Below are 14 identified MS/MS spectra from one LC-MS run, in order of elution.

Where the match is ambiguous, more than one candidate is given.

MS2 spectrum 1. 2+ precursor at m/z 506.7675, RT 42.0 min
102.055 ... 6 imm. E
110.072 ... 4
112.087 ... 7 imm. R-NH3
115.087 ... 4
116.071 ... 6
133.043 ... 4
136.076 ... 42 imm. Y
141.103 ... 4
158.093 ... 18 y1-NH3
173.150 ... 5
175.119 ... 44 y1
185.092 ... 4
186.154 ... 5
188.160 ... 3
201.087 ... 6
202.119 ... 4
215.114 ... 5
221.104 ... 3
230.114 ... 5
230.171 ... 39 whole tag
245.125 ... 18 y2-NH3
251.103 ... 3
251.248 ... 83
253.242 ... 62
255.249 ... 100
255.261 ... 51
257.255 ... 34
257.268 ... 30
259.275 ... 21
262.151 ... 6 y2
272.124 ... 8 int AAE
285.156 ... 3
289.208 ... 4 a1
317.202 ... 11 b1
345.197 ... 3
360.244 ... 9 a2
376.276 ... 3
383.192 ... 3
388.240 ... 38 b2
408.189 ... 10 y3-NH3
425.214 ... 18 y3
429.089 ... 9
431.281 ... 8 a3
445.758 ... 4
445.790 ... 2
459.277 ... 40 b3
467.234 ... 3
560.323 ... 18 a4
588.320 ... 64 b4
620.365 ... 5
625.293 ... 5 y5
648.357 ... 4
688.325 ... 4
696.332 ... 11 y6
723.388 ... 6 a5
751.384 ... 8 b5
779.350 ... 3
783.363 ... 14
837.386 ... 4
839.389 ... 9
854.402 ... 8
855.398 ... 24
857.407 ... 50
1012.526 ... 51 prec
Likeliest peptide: [+229.1629]-SAAEYSR (0.99)
Calculated monoisotopic mass: 1011.5188 Da; Error: +1.6 ppm; Protein match: Acetylserotonin O-methyltransferase-like (A0A3Q2G6K0); Location: 609-615; Residues whose order the peaks leave open: none

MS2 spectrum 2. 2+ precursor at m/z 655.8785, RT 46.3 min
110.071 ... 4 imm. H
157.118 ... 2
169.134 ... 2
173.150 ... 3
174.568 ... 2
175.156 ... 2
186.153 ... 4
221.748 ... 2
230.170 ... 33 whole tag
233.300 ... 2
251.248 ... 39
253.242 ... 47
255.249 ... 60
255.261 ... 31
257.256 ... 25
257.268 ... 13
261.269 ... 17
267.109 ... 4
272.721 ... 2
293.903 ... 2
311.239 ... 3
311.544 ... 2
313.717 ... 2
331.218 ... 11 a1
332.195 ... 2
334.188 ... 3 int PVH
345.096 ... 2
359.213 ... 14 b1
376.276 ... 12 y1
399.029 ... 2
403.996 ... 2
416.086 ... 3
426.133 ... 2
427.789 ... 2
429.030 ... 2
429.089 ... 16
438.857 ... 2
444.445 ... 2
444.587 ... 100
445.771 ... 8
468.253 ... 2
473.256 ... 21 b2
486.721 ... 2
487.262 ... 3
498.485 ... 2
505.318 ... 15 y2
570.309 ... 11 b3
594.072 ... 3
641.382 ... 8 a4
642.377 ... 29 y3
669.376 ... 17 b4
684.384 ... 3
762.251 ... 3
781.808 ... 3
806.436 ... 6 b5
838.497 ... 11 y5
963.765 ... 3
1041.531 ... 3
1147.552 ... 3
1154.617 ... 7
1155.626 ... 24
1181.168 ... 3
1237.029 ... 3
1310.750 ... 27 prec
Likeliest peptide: [+229.1629]-ENPVHEK[+229.1629] (0.99)
Calculated monoisotopic mass: 1309.7396 Da; Error: +2.2 ppm; Protein match: Ribosomal protein L5 (A0A3Q2CW97); Location: 236-242; Residues whose order the peaks leave open: none

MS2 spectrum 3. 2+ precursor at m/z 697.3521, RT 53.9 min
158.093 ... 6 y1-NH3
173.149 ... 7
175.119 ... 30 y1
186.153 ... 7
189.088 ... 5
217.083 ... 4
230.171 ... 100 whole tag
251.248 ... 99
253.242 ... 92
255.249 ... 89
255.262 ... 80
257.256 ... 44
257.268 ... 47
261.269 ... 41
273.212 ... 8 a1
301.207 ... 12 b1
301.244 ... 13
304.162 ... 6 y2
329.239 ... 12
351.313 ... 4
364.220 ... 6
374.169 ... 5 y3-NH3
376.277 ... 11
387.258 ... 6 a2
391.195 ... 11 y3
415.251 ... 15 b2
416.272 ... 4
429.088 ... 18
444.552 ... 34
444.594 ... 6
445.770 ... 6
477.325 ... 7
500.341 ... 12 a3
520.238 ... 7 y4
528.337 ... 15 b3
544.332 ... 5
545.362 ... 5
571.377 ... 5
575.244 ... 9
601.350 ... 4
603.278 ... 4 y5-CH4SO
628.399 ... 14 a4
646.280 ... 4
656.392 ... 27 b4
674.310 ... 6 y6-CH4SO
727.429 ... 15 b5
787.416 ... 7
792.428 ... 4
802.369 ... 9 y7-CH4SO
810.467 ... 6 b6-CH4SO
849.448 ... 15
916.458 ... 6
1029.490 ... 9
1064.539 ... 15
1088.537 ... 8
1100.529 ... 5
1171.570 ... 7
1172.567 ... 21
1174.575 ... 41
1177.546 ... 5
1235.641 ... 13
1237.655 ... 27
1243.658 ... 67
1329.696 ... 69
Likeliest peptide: [+229.1629]-ANLQAM[+15.9949]ESER (0.90)
Calculated monoisotopic mass: 1392.6870 Da; Error: +1.9 ppm; Protein match: Medium-chain acyl-CoA ligase ACSF2, mitochondrial (A0A3Q2E2I4); Location: 335-344; Residues whose order the peaks leave open: none

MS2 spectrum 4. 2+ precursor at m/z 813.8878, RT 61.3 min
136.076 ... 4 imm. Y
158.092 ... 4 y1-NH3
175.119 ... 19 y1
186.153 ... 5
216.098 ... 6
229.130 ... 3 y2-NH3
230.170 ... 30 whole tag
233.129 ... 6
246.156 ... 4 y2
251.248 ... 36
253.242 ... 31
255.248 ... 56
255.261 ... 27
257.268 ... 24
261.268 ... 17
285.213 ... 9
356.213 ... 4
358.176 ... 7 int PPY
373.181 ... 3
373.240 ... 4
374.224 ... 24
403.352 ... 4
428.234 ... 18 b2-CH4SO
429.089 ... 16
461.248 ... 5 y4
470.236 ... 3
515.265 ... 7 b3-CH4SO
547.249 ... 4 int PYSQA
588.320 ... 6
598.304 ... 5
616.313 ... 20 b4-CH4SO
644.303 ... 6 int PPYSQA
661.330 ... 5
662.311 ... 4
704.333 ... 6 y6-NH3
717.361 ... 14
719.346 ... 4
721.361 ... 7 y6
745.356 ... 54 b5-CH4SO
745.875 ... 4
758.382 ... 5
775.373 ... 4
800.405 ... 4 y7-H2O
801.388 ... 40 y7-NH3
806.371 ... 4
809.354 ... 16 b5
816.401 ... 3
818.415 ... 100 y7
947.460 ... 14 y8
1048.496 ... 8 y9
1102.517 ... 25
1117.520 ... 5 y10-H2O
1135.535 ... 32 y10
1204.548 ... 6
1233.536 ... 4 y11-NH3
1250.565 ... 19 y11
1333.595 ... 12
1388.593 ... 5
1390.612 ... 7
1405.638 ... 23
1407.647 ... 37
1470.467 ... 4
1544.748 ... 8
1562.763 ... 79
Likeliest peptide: [+229.1629]-M[+15.9949]DSTEPPYSQAR (0.99)
Calculated monoisotopic mass: 1625.7558 Da; Error: +3.2 ppm; Residues whose order the peaks leave open: P7-Y8, S9-Q10

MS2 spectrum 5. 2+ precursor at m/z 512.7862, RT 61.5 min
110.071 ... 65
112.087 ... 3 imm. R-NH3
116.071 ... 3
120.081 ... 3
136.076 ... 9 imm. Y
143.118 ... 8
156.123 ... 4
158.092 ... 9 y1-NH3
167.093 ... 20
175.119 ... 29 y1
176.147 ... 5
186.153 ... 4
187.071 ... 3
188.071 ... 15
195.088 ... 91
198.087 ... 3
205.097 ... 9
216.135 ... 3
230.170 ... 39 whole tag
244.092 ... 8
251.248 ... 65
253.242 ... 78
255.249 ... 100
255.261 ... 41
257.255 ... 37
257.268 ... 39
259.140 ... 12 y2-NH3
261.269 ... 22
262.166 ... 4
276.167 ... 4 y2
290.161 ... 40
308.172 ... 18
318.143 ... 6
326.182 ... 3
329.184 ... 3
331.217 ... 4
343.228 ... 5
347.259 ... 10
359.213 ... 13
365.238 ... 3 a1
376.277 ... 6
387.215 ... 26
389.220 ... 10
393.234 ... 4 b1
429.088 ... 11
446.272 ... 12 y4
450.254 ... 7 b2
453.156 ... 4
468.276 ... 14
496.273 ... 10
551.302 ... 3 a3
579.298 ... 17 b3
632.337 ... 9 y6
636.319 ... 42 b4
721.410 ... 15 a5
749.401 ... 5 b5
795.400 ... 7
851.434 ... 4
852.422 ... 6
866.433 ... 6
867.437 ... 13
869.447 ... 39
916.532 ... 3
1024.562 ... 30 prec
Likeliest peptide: [+229.1629]-YGEGITR (0.90)
Calculated monoisotopic mass: 1023.5552 Da; Error: +2.6 ppm; Protein match: Crystallin, lambda 1 (A0A3Q2D7C1); Location: 231-237; Residues whose order the peaks leave open: none

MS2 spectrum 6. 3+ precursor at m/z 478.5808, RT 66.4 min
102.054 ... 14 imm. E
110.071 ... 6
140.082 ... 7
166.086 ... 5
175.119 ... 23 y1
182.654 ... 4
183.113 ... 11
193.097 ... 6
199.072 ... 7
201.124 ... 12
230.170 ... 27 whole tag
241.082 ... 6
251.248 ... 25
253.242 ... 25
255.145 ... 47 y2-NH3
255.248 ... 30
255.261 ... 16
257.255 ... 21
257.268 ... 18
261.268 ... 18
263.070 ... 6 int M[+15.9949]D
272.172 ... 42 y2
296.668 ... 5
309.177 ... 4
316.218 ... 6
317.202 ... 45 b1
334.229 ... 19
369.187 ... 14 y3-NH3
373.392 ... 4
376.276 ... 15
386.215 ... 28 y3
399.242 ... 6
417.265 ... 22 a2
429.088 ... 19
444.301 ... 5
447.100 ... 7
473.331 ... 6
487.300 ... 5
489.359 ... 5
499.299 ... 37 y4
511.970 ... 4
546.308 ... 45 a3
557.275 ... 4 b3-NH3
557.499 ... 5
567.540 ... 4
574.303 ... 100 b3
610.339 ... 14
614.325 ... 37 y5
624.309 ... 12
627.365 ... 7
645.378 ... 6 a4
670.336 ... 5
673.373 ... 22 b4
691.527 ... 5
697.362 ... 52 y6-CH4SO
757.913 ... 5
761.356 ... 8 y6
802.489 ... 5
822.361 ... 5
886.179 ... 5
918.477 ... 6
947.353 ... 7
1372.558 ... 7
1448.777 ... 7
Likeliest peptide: [+229.1629]-SQEVM[+15.9949]DINPR (0.99)
Calculated monoisotopic mass: 1432.7183 Da; Error: +1.6 ppm; Protein match: GST N-terminal domain-containing protein (A0A3Q2FXF2); Location: 45-54; Residues whose order the peaks leave open: Q2-E3

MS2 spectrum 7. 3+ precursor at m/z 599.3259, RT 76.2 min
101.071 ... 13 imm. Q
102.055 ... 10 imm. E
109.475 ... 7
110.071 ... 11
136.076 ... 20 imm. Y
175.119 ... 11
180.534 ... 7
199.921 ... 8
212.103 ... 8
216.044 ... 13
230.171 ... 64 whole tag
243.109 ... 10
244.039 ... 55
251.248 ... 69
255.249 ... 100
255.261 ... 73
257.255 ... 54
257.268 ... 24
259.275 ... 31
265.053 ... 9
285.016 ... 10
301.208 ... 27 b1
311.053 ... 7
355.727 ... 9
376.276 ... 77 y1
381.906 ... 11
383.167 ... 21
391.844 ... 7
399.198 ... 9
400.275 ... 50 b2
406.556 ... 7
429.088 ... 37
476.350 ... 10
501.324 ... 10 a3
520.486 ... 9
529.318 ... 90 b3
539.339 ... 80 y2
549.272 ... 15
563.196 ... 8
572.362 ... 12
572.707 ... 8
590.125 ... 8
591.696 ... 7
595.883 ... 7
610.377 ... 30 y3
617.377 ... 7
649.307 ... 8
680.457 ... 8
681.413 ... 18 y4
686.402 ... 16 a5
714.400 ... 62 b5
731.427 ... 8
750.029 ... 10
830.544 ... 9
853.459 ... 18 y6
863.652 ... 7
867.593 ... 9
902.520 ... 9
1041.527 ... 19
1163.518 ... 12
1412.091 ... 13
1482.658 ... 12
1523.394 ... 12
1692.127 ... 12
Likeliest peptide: [+229.1629]-AVEANQTGDAAYK[+229.1629] (0.99)
Calculated monoisotopic mass: 1794.9518 Da; Error: +2.3 ppm; Protein match: Enoyl CoA hydratase domain containing 2 (A0A3Q2DEJ4); Location: 244-256; Residues whose order the peaks leave open: A4-N5, Q6-T7, G8-D9

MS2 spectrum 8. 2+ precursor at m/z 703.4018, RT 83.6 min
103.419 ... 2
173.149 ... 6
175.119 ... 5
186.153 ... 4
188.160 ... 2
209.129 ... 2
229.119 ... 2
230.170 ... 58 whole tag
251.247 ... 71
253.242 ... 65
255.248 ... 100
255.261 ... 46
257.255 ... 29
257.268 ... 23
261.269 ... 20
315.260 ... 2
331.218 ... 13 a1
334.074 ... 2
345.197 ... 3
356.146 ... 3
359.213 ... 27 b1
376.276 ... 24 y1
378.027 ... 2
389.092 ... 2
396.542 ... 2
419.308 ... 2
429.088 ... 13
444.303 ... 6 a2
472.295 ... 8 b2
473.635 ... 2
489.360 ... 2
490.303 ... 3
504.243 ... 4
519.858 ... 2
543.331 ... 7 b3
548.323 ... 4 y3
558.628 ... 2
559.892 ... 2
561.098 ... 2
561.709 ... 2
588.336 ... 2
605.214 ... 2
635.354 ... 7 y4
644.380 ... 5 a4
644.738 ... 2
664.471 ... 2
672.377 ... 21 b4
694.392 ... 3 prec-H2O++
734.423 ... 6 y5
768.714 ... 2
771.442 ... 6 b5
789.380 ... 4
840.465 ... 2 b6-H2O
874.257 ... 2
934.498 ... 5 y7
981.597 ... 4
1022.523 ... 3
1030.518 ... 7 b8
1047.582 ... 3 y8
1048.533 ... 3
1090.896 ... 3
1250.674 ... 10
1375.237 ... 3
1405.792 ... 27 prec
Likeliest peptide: [+229.1629]-EIAEVSGDK[+229.1629] (0.99)
Calculated monoisotopic mass: 1404.7866 Da; Error: +1.7 ppm; Protein match: DDB1 and CUL4 associated factor 8 (A0A3Q2CX14); Location: 48-56; Residues whose order the peaks leave open: G7-D8

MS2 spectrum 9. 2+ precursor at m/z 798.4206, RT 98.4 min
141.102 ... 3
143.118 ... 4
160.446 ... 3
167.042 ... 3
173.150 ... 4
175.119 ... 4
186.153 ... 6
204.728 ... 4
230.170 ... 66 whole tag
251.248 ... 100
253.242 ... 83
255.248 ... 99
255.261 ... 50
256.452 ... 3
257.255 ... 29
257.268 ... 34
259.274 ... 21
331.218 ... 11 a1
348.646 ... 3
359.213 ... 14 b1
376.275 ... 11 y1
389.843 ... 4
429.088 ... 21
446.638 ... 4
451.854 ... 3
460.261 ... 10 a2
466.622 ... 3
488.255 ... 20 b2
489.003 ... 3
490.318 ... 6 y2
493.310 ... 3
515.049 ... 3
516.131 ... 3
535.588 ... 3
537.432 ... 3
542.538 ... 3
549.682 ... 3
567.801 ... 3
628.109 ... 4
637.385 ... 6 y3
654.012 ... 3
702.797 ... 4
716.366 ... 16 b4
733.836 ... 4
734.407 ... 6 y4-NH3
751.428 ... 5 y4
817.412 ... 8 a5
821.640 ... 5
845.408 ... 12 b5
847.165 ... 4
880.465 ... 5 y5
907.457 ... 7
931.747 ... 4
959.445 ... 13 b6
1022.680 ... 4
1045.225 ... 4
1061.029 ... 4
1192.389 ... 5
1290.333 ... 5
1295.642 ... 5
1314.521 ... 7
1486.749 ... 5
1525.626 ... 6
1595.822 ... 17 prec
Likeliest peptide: [+229.1629]-EELDENFNK[+229.1629] (0.99)
Calculated monoisotopic mass: 1594.8244 Da; Error: +1.4 ppm; Residues whose order the peaks leave open: L3-D4

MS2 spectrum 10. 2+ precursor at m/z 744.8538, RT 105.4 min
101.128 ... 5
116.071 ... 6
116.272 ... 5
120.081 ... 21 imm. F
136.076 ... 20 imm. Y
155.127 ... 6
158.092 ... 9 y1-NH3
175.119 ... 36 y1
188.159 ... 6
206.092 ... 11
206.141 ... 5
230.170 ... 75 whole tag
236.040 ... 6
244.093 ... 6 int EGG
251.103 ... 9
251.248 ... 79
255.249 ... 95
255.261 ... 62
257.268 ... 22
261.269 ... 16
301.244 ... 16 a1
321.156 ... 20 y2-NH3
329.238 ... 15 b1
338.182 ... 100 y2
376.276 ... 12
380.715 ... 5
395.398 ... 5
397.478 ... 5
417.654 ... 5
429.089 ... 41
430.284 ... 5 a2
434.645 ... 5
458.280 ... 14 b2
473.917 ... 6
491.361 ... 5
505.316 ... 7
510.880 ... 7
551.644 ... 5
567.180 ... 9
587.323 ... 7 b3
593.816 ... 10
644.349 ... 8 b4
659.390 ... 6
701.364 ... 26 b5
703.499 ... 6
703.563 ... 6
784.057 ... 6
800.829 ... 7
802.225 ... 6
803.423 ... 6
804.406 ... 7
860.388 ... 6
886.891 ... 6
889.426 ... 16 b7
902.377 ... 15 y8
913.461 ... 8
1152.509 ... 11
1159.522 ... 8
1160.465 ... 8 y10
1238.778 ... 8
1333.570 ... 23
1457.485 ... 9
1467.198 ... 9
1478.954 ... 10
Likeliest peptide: [+229.1629]-VEEGGMGFDYR (0.99)
Calculated monoisotopic mass: 1487.6918 Da; Error: +0.9 ppm; Residues whose order the peaks leave open: M6-G7, F8-D9

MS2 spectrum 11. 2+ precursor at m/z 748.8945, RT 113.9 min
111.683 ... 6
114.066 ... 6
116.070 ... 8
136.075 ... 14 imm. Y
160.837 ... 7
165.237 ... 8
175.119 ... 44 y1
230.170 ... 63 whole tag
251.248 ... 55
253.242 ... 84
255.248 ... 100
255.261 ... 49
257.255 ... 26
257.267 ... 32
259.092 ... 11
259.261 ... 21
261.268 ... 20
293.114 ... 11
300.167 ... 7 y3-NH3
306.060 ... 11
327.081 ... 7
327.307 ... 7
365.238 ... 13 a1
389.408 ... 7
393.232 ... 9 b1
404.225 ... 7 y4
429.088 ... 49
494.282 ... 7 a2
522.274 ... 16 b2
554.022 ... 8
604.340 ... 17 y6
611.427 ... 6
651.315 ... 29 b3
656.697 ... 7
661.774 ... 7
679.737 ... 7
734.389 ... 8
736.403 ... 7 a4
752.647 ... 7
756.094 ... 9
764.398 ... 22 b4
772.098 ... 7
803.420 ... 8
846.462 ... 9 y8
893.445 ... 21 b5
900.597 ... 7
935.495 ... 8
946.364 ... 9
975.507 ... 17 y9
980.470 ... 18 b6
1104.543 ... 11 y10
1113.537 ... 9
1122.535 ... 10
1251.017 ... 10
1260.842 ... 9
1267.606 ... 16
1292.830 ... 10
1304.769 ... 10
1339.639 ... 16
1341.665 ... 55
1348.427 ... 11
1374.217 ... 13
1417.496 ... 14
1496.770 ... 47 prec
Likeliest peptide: [+229.1629]-YEELESLSAAR (0.99)
Calculated monoisotopic mass: 1495.7721 Da; Error: +1.5 ppm; Protein match: Spectrin beta chain (A0A3Q2GIH4); Location: 742-752; Residues whose order the peaks leave open: S8-A10

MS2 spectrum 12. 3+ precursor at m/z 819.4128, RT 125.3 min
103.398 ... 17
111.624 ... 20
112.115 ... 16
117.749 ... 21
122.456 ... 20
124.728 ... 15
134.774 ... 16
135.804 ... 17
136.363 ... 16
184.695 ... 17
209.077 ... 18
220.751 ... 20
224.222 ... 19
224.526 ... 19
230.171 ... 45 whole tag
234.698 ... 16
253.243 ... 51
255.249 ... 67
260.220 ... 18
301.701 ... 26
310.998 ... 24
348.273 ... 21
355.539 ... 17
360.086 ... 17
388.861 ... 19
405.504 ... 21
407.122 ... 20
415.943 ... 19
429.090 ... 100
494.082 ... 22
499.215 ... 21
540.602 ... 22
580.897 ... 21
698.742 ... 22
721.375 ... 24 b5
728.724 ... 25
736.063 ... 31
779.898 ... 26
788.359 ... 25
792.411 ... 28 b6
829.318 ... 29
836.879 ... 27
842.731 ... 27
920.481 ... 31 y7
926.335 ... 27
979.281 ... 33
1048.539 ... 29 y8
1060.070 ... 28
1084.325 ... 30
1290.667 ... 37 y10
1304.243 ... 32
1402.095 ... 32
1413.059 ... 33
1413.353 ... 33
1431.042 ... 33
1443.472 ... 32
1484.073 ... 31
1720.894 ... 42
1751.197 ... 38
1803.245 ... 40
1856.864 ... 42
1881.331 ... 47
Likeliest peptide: [+229.1629]-FEGSAASESALEQAAK[+229.1629]EESG (0.90)
Calculated monoisotopic mass: 2455.2120 Da; Error: +1.9 ppm; Protein match: VPS26, retromer complex component B (A0A3Q2CAP7); Location: 314-333; Residues whose order the peaks leave open: F1-A5, S7-A10, L11-E12, A14-G20

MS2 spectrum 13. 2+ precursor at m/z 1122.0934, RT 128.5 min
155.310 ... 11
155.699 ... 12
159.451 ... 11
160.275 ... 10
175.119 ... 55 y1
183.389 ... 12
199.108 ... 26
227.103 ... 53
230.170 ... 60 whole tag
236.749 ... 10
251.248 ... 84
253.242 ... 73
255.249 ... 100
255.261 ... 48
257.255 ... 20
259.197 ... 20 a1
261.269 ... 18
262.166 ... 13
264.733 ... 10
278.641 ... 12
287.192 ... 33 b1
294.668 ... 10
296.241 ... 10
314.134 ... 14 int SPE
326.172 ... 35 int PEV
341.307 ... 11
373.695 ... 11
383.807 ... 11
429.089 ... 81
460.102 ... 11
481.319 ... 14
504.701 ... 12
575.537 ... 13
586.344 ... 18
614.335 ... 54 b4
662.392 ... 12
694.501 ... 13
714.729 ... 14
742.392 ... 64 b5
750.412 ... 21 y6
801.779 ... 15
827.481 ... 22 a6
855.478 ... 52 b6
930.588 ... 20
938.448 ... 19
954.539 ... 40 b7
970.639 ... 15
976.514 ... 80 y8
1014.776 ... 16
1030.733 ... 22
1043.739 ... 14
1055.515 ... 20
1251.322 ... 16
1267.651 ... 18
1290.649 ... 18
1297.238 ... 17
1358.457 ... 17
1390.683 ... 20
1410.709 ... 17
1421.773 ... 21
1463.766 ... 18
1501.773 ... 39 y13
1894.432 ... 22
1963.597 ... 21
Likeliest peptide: [+229.1629]-GPTEQLVSPEPEVYAIER (0.90)
Calculated monoisotopic mass: 2242.1684 Da; Error: +1.7 ppm; Residues whose order the peaks leave open: P2-E4, S8-E10, P11-E12, V13-E17

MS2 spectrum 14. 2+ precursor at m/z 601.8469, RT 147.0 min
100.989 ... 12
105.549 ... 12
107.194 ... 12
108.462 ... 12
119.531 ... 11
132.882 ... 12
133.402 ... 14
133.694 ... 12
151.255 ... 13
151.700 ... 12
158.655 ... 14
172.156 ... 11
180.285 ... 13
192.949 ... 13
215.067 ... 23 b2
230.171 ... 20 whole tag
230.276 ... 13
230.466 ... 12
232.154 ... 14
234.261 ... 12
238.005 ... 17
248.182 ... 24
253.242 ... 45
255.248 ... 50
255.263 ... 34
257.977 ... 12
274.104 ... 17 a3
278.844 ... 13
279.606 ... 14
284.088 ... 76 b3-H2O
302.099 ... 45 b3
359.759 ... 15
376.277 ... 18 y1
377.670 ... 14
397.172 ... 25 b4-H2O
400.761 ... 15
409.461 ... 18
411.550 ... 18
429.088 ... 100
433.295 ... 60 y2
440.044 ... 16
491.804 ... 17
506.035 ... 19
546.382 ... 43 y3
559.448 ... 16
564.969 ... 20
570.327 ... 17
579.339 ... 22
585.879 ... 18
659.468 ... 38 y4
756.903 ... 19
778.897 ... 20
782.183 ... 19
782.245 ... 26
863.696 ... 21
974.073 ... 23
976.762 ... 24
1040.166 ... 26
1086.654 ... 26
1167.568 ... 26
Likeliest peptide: [+42.0106]-GDSLELIGK[+229.1629] (0.99)
Calculated monoisotopic mass: 1201.6757 Da; Error: +2.9 ppm; Residues whose order the peaks leave open: G1-D2, L4-E5

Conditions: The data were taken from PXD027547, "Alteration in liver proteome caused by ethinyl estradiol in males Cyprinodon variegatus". The sample originates from Cyprinodon variegatus. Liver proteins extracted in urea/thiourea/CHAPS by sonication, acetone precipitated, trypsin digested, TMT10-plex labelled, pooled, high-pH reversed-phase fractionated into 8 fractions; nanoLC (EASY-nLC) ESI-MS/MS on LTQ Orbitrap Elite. Digestion enzyme: trypsin. MS used: LTQ Orbitrap Elite.